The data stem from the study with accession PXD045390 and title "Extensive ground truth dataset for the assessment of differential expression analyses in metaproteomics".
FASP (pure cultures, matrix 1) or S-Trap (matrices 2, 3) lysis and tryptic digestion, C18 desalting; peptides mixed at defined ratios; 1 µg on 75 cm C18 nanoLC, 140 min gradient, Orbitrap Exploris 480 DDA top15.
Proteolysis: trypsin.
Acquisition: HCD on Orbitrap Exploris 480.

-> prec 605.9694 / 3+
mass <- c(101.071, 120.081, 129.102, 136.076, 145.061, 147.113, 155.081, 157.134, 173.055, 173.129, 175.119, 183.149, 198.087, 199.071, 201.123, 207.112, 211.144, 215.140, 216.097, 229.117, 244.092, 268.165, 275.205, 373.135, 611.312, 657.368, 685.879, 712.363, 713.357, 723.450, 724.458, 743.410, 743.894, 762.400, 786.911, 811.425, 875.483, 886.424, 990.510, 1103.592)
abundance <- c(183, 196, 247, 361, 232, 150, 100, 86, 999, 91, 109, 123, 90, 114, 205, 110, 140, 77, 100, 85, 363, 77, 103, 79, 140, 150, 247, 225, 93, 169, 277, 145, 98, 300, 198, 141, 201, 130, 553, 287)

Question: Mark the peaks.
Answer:
147.113	y1 +K
275.205	y2 +K
762.400	y7
875.483	y8 +L
990.510	y9 +D
1103.592	y10 +L
657.368	y12^2 +PL
685.879	y13^2 +G
786.911	y15^2 +SD
173.055	b2 +DG
244.092	b3 +A
129.102	y1-H2O
145.061	a2
216.097	a3
155.081	internal GP
173.129	internal LS-CO
183.149	internal PL-CO
201.123	internal LS
211.144	internal PL
229.117	internal LD
268.165	internal GPL

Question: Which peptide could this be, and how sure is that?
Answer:
1) DGASDGPLLDLSDDAVKK	99%

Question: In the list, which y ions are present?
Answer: y1, y2, y7, y8, y9, y10, y12, y13 and y15.